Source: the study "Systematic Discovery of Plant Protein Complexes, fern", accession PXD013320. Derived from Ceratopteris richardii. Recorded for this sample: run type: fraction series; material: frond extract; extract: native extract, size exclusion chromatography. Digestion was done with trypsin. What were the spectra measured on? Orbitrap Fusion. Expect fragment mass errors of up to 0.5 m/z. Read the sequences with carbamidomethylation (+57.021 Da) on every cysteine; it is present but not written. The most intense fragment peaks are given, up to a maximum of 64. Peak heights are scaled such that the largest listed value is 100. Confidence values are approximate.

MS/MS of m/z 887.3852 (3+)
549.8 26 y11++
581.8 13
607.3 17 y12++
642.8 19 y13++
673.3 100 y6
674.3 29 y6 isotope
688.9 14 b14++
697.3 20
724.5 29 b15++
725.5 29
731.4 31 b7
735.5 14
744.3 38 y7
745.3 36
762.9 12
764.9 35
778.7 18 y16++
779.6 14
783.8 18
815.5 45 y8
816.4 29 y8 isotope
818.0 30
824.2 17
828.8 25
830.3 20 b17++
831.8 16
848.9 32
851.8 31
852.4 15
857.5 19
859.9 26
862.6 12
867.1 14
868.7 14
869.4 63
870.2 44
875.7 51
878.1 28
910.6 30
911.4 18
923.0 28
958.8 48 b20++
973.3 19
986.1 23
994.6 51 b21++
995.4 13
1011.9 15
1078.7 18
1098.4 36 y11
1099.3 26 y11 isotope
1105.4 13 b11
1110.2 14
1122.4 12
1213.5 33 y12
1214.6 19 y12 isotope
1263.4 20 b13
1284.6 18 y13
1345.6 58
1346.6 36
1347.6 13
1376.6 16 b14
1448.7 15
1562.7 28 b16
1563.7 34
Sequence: ESSPSDQSGETSAIADPGEAAPADQDK
Est. probability: 90%
Mods: none | Calculated mass: 2659.1369 Da | Share of listed intensity explained: 43% | Bond coverage: 10 of 26